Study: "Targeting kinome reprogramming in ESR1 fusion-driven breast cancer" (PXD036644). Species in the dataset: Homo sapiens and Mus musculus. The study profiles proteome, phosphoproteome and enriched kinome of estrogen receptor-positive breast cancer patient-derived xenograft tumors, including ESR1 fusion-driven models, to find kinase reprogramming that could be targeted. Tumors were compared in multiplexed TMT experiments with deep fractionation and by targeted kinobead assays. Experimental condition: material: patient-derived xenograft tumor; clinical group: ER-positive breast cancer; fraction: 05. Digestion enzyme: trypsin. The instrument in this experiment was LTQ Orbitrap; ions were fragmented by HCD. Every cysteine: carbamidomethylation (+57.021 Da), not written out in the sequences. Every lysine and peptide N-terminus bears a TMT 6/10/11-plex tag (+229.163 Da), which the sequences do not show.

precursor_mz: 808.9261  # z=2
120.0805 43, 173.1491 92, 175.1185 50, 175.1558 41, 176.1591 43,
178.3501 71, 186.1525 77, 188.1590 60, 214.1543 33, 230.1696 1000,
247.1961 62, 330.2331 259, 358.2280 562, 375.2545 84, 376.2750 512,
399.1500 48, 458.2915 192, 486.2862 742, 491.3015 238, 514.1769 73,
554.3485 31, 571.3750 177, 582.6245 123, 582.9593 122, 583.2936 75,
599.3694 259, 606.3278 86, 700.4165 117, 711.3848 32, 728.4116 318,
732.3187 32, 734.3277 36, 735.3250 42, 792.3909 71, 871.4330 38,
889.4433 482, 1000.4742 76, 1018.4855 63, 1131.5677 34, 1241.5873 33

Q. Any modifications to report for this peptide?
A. Nope.

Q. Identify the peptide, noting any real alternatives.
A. QQIEPGEDDK [very high, 99%]

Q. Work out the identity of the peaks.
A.
| m/z | ion |
|---|---|
| 230.1696 | cleaved tag |
| 486.2862 | b2 |
| 358.2280 | b1 |
| 376.2750 | y1 |
| 889.4433 | y6 |
| 728.4116 | b4 |
| 599.3694 | b3 |
| 330.2331 | a1 |
| 491.3015 | y2 |
| 458.2915 | a2 |
| 571.3750 | a3 |
| 700.4165 | a4 |
| 606.3278 | y3 |
| 1000.4742 | y7-H2O |
| 514.1769 | internal PGEDD |
| 792.3909 | y5 |
| 1018.4855 | y7 |
| 399.1500 | internal PGED |
| 871.4330 | y6-H2O |
| 1131.5677 | y8 |
| 1241.5873 | b9 |
| 711.3848 | b4-NH3 |

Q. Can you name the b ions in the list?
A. b1, b2, b3, b4 and b9.

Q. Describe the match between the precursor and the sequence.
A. The calculated m/z comes out at 808.9302, for an error of -5.1 ppm.

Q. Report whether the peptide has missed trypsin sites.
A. No, none.

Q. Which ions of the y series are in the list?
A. y1, y2, y3, y5, y6, y7 and y8.